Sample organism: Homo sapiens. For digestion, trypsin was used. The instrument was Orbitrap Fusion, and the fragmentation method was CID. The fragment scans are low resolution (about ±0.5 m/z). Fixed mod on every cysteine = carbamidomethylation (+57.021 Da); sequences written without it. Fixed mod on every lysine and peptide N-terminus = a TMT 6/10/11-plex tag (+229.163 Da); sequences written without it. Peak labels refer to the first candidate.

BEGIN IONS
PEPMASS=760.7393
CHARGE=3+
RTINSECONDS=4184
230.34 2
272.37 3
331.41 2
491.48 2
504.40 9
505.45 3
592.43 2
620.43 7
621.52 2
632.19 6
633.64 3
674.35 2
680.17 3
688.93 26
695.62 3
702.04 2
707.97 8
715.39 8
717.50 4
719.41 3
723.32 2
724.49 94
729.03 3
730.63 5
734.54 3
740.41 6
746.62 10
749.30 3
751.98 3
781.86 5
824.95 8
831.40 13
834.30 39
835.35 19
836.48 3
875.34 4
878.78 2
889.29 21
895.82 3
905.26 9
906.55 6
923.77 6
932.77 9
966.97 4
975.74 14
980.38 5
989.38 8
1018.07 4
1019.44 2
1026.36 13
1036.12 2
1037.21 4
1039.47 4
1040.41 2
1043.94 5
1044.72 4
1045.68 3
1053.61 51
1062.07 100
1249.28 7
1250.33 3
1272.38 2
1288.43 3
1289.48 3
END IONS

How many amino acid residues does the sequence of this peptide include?
Its length is 16 residues.

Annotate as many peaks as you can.
504.40 y4
975.74 y15²⁺
719.41 b4
834.30 b5 +D
889.29 b12²⁺
932.77 b13²⁺ +S
1053.61 b15²⁺ +LE
715.39 y11-NH3²⁺ or y11-H2O²⁺
831.40 y13²⁺ or y7-NH3
905.26 y8 or b6
505.45 y4 M+1
835.35 b5 M+1

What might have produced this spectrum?
1. TCEVDALKGTNESLER (0.99)

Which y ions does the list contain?
y4 and y15.